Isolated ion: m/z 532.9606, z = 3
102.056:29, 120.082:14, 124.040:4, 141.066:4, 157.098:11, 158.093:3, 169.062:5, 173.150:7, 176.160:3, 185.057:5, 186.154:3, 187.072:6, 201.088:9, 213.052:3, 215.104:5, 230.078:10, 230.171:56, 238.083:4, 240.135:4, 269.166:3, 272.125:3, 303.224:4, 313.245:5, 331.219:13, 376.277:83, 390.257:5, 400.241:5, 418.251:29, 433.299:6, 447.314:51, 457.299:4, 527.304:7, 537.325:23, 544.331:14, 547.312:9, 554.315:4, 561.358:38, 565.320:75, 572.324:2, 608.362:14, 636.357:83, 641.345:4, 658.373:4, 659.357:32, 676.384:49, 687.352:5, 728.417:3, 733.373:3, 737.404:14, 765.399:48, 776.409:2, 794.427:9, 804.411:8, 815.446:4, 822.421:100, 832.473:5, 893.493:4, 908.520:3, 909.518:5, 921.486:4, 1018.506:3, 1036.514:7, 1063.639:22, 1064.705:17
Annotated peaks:
y1 +K[+229.1629]	376.277
y2 +A	447.314
y3 +N	561.358
y4 +D	676.384
y6 +GV	832.473
b1 +[+229.1629]-T	331.219
b2 +S	418.251
b3 +F	565.320
b4 +A	636.357
b5 +E	765.399
b6 +G	822.421
b7 +V	921.486
b8 +D	1036.514
y3-NH3	544.331
y4-H2O	658.373
y4-NH3	659.357
y6-NH3	815.446
b2-H2O	400.241
b3-H2O	547.312
b6-H2O	804.411
b8-H2O	1018.506
a1	303.224
a2	390.257
a3	537.325
a4	608.362
a5	737.404
a6	794.427
a7	893.493
int GV	157.098
int EG-H2O	169.062
int EG	187.072
int AE	201.088
int VD	215.104
int DN	230.078
int GVD	272.125
E immonium	102.056
F immonium	120.082
intact tag	230.171
Leading candidate: [+229.1629]-TSFAEGVDNAK[+229.1629]
Confidence: very high
Molecular formula: C64[13C]8H115N15[15N]2O23
Error: +2.4 ppm
Intensity explained: 87%
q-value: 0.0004
Protein's organism: Cupriavidus necator
Observed mass: 1595.860 Da

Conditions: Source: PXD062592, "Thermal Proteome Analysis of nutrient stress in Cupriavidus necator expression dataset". Sample species: Cupriavidus necator H16. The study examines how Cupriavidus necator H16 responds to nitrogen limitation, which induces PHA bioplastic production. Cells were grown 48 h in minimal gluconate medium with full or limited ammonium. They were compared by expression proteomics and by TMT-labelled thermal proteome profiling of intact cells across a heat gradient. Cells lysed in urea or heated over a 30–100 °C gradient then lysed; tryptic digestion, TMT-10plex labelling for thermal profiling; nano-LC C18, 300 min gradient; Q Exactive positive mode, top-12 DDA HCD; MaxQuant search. The sample: strain: H16; material: cells. The proteins were cleaved with trypsin. Tandem mass spectra were obtained on Q Exactive. Charge deconvolution was applied to those fragments whose charge was readable.